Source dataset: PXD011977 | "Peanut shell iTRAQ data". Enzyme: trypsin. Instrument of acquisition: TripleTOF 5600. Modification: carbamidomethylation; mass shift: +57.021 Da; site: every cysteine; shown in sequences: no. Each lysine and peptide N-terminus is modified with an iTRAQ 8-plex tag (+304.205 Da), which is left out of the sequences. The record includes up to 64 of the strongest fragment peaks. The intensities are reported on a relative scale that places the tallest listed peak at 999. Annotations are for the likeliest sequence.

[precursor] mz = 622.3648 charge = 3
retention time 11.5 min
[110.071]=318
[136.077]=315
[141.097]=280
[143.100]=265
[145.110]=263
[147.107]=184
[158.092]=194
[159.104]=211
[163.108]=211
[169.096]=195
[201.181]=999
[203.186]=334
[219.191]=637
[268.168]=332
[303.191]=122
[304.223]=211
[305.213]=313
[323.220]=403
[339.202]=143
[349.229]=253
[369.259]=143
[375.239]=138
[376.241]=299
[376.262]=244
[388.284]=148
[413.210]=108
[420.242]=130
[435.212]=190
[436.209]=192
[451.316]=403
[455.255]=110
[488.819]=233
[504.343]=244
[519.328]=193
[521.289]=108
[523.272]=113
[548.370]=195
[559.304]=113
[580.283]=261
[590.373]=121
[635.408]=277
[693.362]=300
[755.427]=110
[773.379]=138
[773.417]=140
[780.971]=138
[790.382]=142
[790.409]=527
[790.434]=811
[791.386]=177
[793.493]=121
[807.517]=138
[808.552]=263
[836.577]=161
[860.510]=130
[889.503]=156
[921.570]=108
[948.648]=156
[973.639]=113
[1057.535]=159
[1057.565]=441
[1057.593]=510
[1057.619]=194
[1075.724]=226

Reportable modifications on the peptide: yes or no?
No, none.

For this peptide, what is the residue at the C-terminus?
Arginine (R)

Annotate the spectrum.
[(136.077, "immonium Y"), (158.092, "y_1-NH3"), (268.168, "internal-PAV"), (305.213, "cleaved tag"), (339.202, "internal-PLGA"), (488.819, "b_4++"), (523.272, "y_4"), (580.283, "y_5"), (693.362, "y_6"), (773.379, "y_7-NH3"), (790.409, "y_7"), (808.552, "b_2"), (889.503, "y_8"), (1057.565, "y_10"), (1075.724, "b_5")]

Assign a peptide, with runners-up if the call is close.
- AKPAVPLGANYR | firm, 99%